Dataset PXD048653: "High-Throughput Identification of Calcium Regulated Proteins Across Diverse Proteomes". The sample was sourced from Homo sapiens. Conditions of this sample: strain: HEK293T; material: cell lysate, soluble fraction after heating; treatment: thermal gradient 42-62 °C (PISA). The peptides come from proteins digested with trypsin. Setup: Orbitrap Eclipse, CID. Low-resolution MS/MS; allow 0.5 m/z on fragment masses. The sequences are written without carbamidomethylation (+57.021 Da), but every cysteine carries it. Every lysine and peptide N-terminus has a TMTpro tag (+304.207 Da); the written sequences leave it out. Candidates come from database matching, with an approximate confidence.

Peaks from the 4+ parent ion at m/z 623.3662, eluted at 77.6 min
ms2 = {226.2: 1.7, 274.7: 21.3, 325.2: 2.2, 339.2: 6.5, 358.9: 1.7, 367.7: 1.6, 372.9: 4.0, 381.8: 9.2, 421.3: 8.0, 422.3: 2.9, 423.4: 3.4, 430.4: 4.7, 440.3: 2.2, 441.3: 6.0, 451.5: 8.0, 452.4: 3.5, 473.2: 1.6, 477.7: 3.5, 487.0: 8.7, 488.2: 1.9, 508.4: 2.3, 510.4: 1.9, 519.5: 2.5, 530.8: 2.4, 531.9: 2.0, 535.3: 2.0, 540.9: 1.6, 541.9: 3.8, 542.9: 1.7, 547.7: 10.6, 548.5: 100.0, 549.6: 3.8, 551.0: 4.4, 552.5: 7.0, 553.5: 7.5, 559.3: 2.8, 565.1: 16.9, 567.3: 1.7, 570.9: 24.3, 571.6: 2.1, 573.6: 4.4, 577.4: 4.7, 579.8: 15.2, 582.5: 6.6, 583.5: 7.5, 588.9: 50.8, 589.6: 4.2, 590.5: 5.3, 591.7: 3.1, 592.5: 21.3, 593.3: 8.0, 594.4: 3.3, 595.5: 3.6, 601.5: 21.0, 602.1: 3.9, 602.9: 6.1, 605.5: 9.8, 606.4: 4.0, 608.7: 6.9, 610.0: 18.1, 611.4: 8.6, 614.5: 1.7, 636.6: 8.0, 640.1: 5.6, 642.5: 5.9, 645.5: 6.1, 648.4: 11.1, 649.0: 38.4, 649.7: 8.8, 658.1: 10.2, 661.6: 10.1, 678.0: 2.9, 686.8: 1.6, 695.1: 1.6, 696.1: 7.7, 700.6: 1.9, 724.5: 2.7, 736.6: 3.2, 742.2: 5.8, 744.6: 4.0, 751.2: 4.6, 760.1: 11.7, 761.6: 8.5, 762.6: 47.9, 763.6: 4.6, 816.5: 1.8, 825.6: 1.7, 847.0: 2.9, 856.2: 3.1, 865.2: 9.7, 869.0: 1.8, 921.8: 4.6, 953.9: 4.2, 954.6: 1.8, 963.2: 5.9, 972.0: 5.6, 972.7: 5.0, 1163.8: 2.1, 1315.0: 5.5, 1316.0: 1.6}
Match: TIAATPIQTLPQSQSTPK
Confidence in the match: 0.99
Mods: only the fixed ones; Precursor mass error: +0.3 ppm; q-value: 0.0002; Source protein: POU domain, class 2, transcription factor 1 (POU2F1, P14859); Protein positions: 255-272; Species: Homo sapiens; Stretches of unproven order: T1-I2, P6-I7, P11-Q14
Annotation: {"y1": 451.5, "y2": 548.5, "y2^2+": 274.7, "y4": 736.6, "y8^2+": 588.9, "y9^2+": 645.5, "y10^2+": 696.1, "y11^2+": 760.1, "y13^2+": 865.2, "b2": 519.5, "b3": 590.5, "b4": 661.6, "b5": 762.6, "b7^2+": 487.0, "b9^2+": 601.5, "b10": 1315.0, "b10^2+": 658.1, "b15^2+": 921.8, "y9-18^2+": 636.6, "b5-18": 744.6, "b9-18^2+": 592.5, "b10-18^2+": 649.0, "b12-18^2+": 761.6, "y2 13C": 549.6, "b5 13C": 763.6, "b10 13C": 1316.0}